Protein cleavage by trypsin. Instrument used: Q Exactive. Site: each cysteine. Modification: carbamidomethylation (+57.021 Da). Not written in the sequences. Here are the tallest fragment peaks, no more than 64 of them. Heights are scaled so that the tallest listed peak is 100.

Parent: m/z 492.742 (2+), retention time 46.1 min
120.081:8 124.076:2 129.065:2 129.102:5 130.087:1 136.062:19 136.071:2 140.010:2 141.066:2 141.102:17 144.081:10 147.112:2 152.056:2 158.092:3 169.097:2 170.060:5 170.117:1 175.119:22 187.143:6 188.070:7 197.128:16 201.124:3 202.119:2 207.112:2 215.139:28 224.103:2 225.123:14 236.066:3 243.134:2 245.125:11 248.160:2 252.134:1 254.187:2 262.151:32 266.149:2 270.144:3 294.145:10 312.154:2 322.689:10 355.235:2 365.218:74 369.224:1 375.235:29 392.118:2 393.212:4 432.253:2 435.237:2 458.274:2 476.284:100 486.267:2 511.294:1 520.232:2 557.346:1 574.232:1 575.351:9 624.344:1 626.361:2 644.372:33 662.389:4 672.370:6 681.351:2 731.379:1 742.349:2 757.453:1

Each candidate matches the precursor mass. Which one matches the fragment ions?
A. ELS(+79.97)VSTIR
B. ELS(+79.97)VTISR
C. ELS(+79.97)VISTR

It is B, ELS(+79.97)VTISR. Matched b and y ions by option: 5 for A, 7 for B and 5 for C.

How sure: 0.99
Assignments: 175.119 is y1+ | 262.151 is y2+ | 375.235 is y3+ | 476.284 is y4+ | 575.351 is y5+ | 742.349 is y6+ | 243.134 is b2+ | 158.092 is y1-NH3+ | 245.125 is y2-NH3+ | 458.274 is y4-H2O+ | 557.346 is y5-H2O+ | 644.372 is y6-H3PO4+ | 322.689 is y6-H3PO4++ | 757.453 is y7-H3PO4+ | 225.123 is b2-H2O+ | 312.154 is b3-H3PO4+ | 392.118 is b3-H2O+ | 215.139 is a2+ | 201.124 is internal-VT